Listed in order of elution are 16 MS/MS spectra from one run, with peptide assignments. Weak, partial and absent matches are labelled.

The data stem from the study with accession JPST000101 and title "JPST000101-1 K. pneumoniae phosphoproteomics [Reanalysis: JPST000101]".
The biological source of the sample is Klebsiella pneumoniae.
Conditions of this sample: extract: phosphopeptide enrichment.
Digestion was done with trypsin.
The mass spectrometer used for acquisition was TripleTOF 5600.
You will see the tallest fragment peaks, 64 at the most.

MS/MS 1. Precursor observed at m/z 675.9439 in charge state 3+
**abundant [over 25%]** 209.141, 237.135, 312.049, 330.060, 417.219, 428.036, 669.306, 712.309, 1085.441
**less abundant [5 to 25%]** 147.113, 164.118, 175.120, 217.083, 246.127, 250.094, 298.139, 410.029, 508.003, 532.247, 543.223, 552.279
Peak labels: 175.120 is y1, 209.141 is a2, 217.083 is int DT, 237.135 is b2, 417.219 is y3, 532.247 is y4, 552.279 is b5, 669.306 is y5, 712.309 is b6
Peptide matches:
1. HVDTVC[+57.0215]IS[+79.9663]SYDHDNQR, tentative, 40%
2. HVDTVC[+57.0215]ISS[+79.9663]YDHDNQR, doubtful, 30%
3. HVDTVC[+57.0215]ISSY[+79.9663]DHDNQR, doubtful, 20%
Too few site-determining ions to place the modification firmly.

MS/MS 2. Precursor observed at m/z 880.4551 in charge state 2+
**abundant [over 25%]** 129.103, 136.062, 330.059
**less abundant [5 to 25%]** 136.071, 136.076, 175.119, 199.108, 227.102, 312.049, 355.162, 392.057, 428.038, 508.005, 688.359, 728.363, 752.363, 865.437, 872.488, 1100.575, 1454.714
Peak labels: 175.119 is y1, 688.359 is y6-CH4SO, 752.363 is y6, 865.437 is y7, 872.488 is y8-CH4SO, 1100.575 is y10-CH4SO, 1454.714 is y13-CH4SO
Peptide matches:
1. KIPEQNNALSM[+15.9949]ELTR, tentative, 60%

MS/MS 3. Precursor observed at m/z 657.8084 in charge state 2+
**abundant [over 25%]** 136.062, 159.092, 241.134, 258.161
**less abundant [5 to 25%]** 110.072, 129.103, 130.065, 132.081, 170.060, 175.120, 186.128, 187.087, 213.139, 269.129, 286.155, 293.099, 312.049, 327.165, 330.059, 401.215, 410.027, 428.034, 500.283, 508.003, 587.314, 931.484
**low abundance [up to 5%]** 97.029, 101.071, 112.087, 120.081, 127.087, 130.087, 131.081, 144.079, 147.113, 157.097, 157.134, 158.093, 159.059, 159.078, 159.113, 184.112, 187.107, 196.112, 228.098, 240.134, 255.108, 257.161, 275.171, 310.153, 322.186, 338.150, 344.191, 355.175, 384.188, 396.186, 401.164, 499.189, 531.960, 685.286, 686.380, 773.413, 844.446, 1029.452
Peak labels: 101.071 is Imm-Q, 129.103 is y1-H2O, 130.087 is y1-NH3, 147.113 is y1, 159.092 is Imm-W, 257.161 is y2-H2O, 258.161 is a2, 275.171 is y2, 286.155 is b2, 344.191 is y3-H3PO4, 355.175 is b3-H2O, 401.215 is y4-H3PO4, 499.189 is y4, 500.283 is y5-H3PO4, 587.314 is y6-H3PO4, 685.286 is y6, 686.380 is y7-H3PO4, 773.413 is y8-H3PO4, 844.446 is y9-H3PO4, 931.484 is y10-H3PO4, 1029.452 is y10
Peptide matches:
1. WVSASVSVGS[+79.9663]QK, confident, 99%
Elemental formula: C54H88N15O21P | Order not shown by the fragments: W1-V2, S3-V6, S7-V8, G9-S10

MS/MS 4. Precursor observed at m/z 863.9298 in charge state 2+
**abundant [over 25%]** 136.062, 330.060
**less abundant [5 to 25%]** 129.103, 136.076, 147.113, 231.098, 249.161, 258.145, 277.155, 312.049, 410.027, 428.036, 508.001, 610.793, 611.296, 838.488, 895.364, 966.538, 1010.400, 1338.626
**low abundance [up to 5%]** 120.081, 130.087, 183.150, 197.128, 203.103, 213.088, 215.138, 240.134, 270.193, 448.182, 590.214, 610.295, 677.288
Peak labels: 129.103 is y1-H2O, 130.087 is y1-NH3, 136.076 is Imm-Y, 147.113 is y1, 258.145 is y2-H2O, 270.193 is b2, 838.488 is b7, 966.538 is b8, 1338.626 is b10
Peptide matches:
1. LRQQQALQY[+79.9663]ELEK, fairly confident, 90%
Elemental formula: C72H120N21O26P | Order not shown by the fragments: L1-R2, Q3-L7, Y9-E10, L11-E12

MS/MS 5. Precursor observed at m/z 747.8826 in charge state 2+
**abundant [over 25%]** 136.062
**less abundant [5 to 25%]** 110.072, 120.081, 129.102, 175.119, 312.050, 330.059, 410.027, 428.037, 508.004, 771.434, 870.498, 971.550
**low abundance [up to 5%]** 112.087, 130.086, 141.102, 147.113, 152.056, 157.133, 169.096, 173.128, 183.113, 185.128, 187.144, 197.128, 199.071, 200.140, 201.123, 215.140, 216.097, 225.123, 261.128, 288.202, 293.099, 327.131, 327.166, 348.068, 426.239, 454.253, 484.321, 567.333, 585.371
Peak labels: 112.087 is Imm-R-NH3, 173.128 is a2, 175.119 is y1, 183.113 is b2-H2O, 201.123 is b2, 288.202 is y2, 327.166 is b4-H3PO4, 484.321 is y4, 585.371 is y5, 771.434 is y7, 870.498 is y8, 971.550 is y9
Peptide matches:
1. LSGS[+79.9663]VTVGETPVIR, fairly confident, 95%
Elemental formula: C61H108N17O24P | Order not shown by the fragments: L1-S2, G3-V5, G8-E9, P11-V12

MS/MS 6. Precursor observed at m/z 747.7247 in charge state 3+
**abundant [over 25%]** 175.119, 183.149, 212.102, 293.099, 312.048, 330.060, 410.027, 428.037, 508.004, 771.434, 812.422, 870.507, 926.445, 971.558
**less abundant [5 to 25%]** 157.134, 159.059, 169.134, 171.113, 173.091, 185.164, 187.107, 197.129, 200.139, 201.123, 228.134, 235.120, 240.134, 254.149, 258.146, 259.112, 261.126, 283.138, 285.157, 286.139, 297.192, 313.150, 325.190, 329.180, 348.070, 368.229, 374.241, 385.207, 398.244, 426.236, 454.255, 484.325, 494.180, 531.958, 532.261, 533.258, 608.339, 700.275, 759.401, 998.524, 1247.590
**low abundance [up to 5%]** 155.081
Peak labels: 212.102 is b3, 297.192 is a4, 325.190 is b4, 374.241 is y4, 532.261 is y10++, 812.422 is y8, 926.445 is y9, 1247.590 is y12
Peptide matches:
1. GGPLADGIVITPSHNPPEDGGIK, fairly confident, 90%
Elemental formula: C98H157N27O33 | Order not shown by the fragments: G1-P3, A5-T11, P12-S13, P16-D19, G20-K23

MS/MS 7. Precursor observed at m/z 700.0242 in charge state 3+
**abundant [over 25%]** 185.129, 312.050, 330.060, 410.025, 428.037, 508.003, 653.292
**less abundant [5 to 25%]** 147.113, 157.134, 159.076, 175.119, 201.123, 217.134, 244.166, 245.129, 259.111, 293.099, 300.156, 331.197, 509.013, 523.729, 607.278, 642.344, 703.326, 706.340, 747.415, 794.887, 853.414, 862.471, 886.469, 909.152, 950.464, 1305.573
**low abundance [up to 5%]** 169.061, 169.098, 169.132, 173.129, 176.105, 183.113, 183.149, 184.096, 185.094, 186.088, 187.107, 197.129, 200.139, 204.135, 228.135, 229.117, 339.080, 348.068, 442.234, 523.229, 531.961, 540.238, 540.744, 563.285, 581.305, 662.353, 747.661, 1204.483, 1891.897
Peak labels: 147.113 is y1, 331.197 is y3, 442.234 is y4-H2O, 563.285 is b5, 607.278 is y5, 642.344 is y6-CH4SO, 662.353 is b6, 706.340 is y6, 853.414 is y7, 862.471 is b8, 886.469 is y8-CH4SO, 950.464 is y8
Peptide matches:
1. KFTGEVSLTGQPFVM[+15.9949]EPSK, fairly confident, 90%
Elemental formula: C94H148N22O30S | Order not shown by the fragments: K1-E5, S7-L8, T9-Q11, M15-E16, P17-S18

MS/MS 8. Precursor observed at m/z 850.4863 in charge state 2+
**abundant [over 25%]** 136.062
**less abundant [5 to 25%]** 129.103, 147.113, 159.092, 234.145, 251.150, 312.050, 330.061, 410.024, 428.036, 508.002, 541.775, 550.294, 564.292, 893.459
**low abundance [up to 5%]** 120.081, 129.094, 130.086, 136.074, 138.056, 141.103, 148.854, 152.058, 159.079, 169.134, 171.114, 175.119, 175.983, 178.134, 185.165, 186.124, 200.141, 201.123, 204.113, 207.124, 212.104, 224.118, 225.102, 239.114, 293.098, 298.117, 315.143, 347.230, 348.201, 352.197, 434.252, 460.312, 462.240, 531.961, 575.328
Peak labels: 129.103 is y1-H2O, 130.086 is y1-NH3, 147.113 is y1, 159.092 is Imm-W, 234.145 is y2, 298.117 is b2-NH3, 315.143 is b2, 347.230 is y3, 460.312 is y4, 564.292 is b9++, 893.459 is b7
Peptide matches:
1. WQTHLINPHIILSK, confident, 99%
Elemental formula: C80H126N22O19 | Order not shown by the fragments: W1-Q2, T3-N7, P8-H9

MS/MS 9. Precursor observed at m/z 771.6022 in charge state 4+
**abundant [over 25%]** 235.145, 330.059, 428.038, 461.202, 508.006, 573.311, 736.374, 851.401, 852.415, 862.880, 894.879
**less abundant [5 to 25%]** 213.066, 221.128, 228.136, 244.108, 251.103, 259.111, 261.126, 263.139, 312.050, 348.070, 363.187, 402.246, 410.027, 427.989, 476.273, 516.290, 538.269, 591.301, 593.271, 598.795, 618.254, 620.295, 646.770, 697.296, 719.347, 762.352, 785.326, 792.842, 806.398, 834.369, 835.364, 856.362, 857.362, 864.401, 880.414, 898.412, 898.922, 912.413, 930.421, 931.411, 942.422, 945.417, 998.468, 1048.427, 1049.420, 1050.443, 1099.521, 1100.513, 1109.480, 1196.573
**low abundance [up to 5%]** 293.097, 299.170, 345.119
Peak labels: 299.170 is int VQA, 402.246 is y3, 461.202 is int PTFD, 516.290 is y4, 573.311 is y5, 593.271 is b6-CH4SO, 598.795 is y10++, 719.347 is y6-NH3, 736.374 is y6, 785.326 is b7, 834.369 is y7-NH3, 851.401 is y7, 856.362 is b8, 857.362 is b15-H2O++, 894.879 is b16++, 998.468 is y8, 1099.521 is y9, 1196.573 is y10
Peptide matches:
1. SM[+15.9949]ADHVQAMLAFHEM[+15.9949]GVPTFDYGNNIR, tentative, 45%
2. SM[+15.9949]ADHVQAM[+15.9949]LAFHEMGVPTFDYGNNIR, tentative, 45%
Too few site-determining ions to place the modification firmly.

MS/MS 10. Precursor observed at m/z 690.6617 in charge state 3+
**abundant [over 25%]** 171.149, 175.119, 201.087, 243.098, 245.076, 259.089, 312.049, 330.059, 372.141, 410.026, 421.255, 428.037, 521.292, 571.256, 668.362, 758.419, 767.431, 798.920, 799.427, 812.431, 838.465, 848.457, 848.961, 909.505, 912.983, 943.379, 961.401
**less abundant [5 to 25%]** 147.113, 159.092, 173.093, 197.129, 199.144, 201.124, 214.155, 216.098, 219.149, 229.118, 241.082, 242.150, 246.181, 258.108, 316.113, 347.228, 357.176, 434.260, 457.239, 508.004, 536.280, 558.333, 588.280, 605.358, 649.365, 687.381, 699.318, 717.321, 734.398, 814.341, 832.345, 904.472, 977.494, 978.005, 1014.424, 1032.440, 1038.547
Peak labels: 147.113 is y1, 214.155 is a2, 242.150 is b2, 246.181 is y2, 316.113 is int DEA, 347.228 is y3, 434.260 is y4, 457.239 is b4, 521.292 is y5, 571.256 is b5-NH3, 588.280 is b5, 668.362 is y6, 699.318 is b6-H2O, 717.321 is b6, 767.431 is y7, 814.341 is b7-H2O, 832.345 is b7, 838.465 is y8, 909.505 is y9, 943.379 is b8-H2O, 961.401 is b8, 1014.424 is b9-H2O, 1032.440 is b9, 1038.547 is y10
Peptide matches:
1. QISQMEDEAEAAVFSSTVK, confident, 99%
Elemental formula: C87H140N22O34S | Order not shown by the fragments: Q1-I2, S3-Q4

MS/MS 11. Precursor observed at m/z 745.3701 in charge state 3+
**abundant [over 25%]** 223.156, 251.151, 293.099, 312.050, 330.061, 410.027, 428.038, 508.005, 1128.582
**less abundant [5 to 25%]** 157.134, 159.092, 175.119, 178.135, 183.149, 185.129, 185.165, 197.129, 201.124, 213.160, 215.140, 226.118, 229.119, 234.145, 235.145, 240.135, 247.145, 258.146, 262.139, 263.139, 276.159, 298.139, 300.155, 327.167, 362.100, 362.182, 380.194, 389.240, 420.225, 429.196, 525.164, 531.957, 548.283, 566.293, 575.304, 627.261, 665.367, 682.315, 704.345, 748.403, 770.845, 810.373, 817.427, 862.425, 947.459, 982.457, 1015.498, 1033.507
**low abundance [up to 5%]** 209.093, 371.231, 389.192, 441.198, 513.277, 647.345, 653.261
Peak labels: 223.156 is a2, 251.151 is b2, 258.146 is y2-H2O, 276.159 is y2, 300.155 is int ADL, 362.182 is b3-H2O, 371.231 is y3-H2O, 380.194 is b3, 389.240 is y3, 429.196 is int IEAD, 548.283 is b5-H2O, 566.293 is b5, 575.304 is y5, 647.345 is b6-H2O, 665.367 is b6, 704.345 is y6, 748.403 is b7-H2O, 817.427 is y7, 1015.498 is y9-H3PO4, 1128.582 is y10-H3PO4
Peptide matches:
1. HLESVVTNKIS[+79.9663]EIEADLEK, leaning, 80%
2. HLESVVT[+79.9663]NKISEIEADLEK, doubtful, 15%
Too few site-determining ions to place the modification firmly.

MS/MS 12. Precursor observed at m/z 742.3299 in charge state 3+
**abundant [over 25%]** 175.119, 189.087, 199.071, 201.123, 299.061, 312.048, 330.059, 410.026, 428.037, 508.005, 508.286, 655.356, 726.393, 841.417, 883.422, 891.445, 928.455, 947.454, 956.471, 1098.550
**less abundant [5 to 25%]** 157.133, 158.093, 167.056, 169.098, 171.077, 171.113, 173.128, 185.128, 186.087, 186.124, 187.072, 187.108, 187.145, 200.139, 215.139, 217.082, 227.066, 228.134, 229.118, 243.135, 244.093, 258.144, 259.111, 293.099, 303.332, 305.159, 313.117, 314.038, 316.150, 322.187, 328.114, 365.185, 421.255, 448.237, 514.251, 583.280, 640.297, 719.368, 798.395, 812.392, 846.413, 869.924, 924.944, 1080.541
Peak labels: 158.093 is y1-NH3, 169.098 is int SV-H2O, 171.113 is int GL, 173.128 is int LS-CO, 175.119 is y1, 187.072 is int DA, 187.108 is int SV, 189.087 is a2, 199.071 is b2-H2O, 201.123 is int LS, 217.082 is b2, 229.118 is int LD, 258.144 is int GLS, 305.159 is y2-NH3, 316.150 is int LSD, 322.187 is y2, 328.114 is b3-H2O, 421.255 is y3, 508.286 is y4, 655.356 is y5, 726.393 is y6, 841.417 is y7, 891.445 is y16-H3PO4++, 928.455 is y8, 1080.541 is y10-H2O, 1098.550 is y10
Peptide matches:
1. DTETS[+79.9663]ERLDGLSDAFSVFR, tentative, 50%
2. DTET[+79.9663]SERLDGLSDAFSVFR, tentative, 50%
Too few site-determining ions to place the modification firmly.

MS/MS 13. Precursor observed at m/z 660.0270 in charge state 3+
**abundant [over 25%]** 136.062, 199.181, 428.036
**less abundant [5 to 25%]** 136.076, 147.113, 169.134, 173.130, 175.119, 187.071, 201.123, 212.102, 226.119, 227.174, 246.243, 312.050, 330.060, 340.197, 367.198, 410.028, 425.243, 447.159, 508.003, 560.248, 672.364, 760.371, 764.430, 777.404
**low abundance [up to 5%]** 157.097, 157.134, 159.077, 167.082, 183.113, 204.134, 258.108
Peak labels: 136.076 is Imm-Y, 147.113 is y1, 199.181 is a2, 204.134 is y2, 227.174 is b2, 340.197 is int PNK, 447.159 is y3, 560.248 is y4, 760.371 is y6
Peptide matches:
1. LLPNKPVEVIDSLLY[+79.9663]GK, leaning, 75%
2. LLPNKPVEVIDS[+79.9663]LLYGK, doubtful, 10%
Too few site-determining ions to place the modification firmly.

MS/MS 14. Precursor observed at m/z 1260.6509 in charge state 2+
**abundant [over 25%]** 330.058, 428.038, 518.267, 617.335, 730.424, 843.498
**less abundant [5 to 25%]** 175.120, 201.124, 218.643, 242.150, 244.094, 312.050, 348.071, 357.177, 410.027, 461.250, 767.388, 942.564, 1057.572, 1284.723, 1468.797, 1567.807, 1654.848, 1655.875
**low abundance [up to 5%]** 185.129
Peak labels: 175.120 is y1, 185.129 is int AL, 201.124 is int LS, 242.150 is int LQ, 244.094 is int QD, 357.177 is int LQD, 461.250 is y4, 518.267 is y5, 617.335 is y6, 730.424 is y7, 843.498 is y8, 942.564 is y9, 1284.723 is y12, 1468.797 is y14-H3PO4, 1654.848 is y16-H3PO4
Peptide matches:
1. VALQDAGLSVS[+79.9663]DINDVILVGGQTR, tentative, 50%
2. VALQDAGLS[+79.9663]VSDINDVILVGGQTR, tentative, 40%
Too few site-determining ions to place the modification firmly.

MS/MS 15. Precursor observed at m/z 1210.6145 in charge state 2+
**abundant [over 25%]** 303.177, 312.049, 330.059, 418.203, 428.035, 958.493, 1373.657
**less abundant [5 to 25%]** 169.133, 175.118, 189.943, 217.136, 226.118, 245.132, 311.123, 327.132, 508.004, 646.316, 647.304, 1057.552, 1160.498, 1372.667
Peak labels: 175.118 is y1, 217.136 is a2, 245.132 is b2, 303.177 is y2, 418.203 is y3, 646.316 is y5, 958.493 is y9, 1057.552 is y10, 1372.667 is y13
Peptide matches:
1. LMLQSAQYIADEVGGVVLDDQR, fairly confident, 90%
Elemental formula: C104H170N28O36S | Order not shown by the fragments: L1-M2, L3-I9, A10-E12, G14-V17, L18-D19

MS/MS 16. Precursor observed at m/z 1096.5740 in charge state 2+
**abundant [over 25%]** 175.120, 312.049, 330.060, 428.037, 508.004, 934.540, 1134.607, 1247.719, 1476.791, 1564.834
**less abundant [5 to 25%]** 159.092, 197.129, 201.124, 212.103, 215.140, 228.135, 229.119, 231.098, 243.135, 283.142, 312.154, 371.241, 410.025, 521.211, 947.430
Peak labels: 175.120 is y1, 201.124 is a2, 229.119 is b2, 934.540 is y8, 1134.607 is y10, 1247.719 is y11, 1476.791 is y13
Peptide matches:
1. LDLDTASTQLAEGVYEVVLR, fairly confident, 90%
Elemental formula: C96H158N24O34 | Order not shown by the fragments: L1-D2, L3-S7, T8-Q9, A11-E12, G13-L19